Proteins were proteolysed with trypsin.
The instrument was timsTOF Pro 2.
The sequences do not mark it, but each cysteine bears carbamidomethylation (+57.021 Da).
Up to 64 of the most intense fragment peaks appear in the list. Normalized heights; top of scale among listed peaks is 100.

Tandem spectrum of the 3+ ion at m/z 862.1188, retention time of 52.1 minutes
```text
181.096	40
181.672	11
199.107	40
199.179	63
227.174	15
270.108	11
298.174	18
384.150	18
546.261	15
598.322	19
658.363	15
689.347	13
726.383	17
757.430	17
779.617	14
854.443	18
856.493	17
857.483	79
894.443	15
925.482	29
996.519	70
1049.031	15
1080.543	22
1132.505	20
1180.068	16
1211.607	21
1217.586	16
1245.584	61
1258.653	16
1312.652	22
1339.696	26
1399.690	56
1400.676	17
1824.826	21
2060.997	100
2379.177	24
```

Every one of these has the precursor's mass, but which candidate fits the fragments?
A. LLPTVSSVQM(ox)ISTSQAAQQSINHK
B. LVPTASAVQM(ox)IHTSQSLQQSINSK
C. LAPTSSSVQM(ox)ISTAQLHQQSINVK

Answer: A, LLPTVSSVQM(ox)ISTSQAAQQSINHK.

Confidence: secure
Peak assignments: 598.322 y5, 726.383 y6, 854.443 y7, 925.482 y8, 996.519 y9, 1211.607 y11, 1312.652 y12, 1399.690 y13, 894.443 y16++, 2060.997 y19, 1080.543 y20++, 227.174 b2, 199.179 a2, 181.096 internal PT-H2O, 199.107 internal PT, 298.174 internal PTV